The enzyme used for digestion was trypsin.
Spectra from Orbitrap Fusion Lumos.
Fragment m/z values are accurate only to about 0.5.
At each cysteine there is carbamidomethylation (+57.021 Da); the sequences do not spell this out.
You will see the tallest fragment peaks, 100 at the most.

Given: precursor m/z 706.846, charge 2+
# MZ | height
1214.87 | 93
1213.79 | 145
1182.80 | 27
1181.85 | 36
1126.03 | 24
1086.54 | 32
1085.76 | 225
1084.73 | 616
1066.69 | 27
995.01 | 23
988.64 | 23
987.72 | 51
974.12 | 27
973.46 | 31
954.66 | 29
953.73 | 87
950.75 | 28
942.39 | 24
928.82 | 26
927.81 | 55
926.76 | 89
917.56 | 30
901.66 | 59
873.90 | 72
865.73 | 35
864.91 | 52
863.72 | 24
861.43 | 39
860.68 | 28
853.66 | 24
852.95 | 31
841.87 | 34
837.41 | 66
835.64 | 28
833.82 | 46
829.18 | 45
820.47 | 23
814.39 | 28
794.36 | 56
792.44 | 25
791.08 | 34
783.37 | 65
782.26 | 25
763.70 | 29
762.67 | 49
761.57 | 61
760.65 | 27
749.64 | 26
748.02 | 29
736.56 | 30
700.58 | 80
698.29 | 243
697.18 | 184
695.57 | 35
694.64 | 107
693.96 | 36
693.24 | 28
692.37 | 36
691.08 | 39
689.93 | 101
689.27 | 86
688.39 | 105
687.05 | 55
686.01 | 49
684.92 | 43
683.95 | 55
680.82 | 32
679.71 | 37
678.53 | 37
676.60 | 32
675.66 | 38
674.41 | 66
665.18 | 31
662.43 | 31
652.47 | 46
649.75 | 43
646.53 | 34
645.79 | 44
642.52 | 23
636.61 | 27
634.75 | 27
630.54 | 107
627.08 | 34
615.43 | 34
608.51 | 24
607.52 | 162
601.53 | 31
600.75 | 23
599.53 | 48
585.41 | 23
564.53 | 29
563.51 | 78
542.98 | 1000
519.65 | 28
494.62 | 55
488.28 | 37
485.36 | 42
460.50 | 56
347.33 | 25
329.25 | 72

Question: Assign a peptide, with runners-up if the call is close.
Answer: AQEPPEMGLLDGR (prob. 99%)

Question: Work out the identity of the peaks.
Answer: 347.33 is y3 | 460.50 is y4 | 542.98 is y10^2 | 607.52 is y11^2 | 630.54 is y6 | 652.47 is b6 | 698.29 is p-H2O^2 | 761.57 is y7 | 953.73 is b9 | 954.66 is b9 13C | 987.72 is y9 | 988.64 is y9 13C | 1084.73 is y10 | 1085.76 is y10 13C | 1213.79 is y11 | 1214.87 is y11 13C

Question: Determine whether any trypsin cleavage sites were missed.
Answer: No missed sites.

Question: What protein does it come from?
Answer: Thylakoid lumenal 17.9 kDa protein, chloroplastic (SELMODRAFT_405808, D8QZS1), residues 31 to 43.

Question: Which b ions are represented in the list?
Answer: b6 and b9.

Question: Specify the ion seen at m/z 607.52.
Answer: Peak m/z 607.52 -> y11^2: the last 11 residues (EPPEMGLLDGR), charge 2+.